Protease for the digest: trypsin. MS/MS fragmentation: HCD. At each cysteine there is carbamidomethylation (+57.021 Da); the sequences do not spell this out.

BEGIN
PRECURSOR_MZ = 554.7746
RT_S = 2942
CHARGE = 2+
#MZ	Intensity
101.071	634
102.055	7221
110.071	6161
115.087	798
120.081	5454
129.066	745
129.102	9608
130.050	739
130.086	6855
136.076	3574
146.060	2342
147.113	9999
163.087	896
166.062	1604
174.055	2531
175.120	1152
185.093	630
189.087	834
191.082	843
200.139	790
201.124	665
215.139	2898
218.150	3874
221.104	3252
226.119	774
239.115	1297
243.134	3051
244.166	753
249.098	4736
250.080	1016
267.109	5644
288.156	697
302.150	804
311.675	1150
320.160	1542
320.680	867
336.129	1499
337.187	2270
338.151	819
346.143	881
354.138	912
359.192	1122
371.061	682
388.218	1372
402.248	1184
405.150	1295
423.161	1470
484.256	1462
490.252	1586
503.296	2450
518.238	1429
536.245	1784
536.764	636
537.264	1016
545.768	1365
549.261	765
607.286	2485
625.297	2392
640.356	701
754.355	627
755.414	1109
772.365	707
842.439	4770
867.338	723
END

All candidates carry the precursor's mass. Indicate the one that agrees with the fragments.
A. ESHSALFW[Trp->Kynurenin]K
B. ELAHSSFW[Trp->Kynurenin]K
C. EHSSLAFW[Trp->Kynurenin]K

Option C: EHSSLAFW[Trp->Kynurenin]K.

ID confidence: high
Assignments: {"147.113": "y(1) +K", "337.187": "y(2) +W[Trp->Kynurenin]", "484.256": "y(3) +F", "755.414": "y(6) +SLA", "842.439": "y(7) +S", "490.252": "y(8)²⁺ +H", "267.109": "b(2) +EH", "354.138": "b(3) +S", "625.297": "b(6) +SLA", "772.365": "b(7) +F", "129.102": "y(1)-H2O", "130.086": "y(1)-NH3", "320.160": "y(2)-NH3", "249.098": "b(2)-H2O", "336.129": "b(3)-H2O", "423.161": "b(4)-H2O", "536.245": "b(5)-H2O", "607.286": "b(6)-H2O", "754.355": "b(7)-H2O", "102.055": "a(1)", "239.115": "a(2)", "545.768": "prec-H2O²⁺", "201.124": "int SL", "288.156": "int SSL", "338.151": "int FW[Trp->Kynurenin]", "359.192": "int SSLA", "110.071": "imm H", "120.081": "imm F"}